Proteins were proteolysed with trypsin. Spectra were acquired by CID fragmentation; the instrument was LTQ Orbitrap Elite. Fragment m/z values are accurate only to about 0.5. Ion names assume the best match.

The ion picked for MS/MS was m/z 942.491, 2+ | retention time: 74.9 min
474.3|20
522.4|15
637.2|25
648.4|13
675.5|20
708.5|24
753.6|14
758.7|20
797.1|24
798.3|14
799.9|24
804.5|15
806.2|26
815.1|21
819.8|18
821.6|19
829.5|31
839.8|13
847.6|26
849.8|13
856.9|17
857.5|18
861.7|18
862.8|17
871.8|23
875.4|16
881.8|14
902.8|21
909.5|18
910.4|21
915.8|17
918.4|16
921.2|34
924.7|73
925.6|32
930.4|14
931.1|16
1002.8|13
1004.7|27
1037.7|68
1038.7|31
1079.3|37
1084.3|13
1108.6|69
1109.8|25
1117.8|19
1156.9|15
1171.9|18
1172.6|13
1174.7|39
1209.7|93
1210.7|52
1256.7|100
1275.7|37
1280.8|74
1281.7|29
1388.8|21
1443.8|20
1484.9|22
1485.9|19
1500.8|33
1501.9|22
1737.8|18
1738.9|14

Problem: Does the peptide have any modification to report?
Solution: No modifications to list.

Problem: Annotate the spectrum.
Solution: 522.4 = y4, 708.5 = y6, 821.6 = y7, 1037.7 = y9, 1108.6 = y10, 1209.7 = y11, 1280.8 = y12, 1443.8 = y13, 1500.8 = y14, 815.1 = y15^2, 871.8 = y16^2, 675.5 = b7, 847.6 = b9, 1737.8 = b17, 804.5 = y7-17, 829.5 = b9-18, 930.4 = b10-18, 1038.7 = y9 13C, 1109.8 = y10 13C, 1210.7 = y11 13C, 1281.7 = y12 13C, 1501.9 = y14 13C, 1738.9 = b17 13C

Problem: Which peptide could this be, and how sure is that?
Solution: AALQGYATATDLADYLVK
Estimated confidence: firm, 99%
Next best: n/a

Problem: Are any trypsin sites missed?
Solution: It has none.